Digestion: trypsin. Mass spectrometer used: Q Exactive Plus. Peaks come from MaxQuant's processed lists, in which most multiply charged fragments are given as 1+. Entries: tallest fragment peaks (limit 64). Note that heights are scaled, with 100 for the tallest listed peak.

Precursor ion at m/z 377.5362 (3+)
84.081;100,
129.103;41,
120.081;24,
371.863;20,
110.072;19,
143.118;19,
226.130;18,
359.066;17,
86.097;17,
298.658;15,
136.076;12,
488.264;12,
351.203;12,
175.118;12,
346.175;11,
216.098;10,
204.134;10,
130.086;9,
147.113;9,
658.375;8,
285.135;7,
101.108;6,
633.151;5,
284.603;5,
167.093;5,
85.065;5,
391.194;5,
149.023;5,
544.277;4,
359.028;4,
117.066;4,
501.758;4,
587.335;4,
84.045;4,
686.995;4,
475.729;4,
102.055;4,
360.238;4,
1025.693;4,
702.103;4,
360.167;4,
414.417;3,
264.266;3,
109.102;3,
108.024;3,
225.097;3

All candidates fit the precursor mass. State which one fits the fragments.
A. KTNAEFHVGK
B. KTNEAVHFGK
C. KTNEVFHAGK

KTNEAVHFGK, option B. Matched fragment ions of the b and y series: 6 for A, 8 for B and 4 for C.

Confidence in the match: 0.99
Peak labels: immonium E-H2O (84.05) | immonium K-NH3 (84.08) | a1 (101.11) | immonium E (102.06) | immonium H (110.07) | immonium F (120.08) | y1-H2O (129.10) | y1-NH3 (130.09) | y1 (147.11) | y2 (204.13) | y3 (351.20) | prec-NH3(3+) (371.86) | y4 (488.26) | y9(2+) (501.76) | b5 (544.28) | y5 (587.34) | y6 (658.38)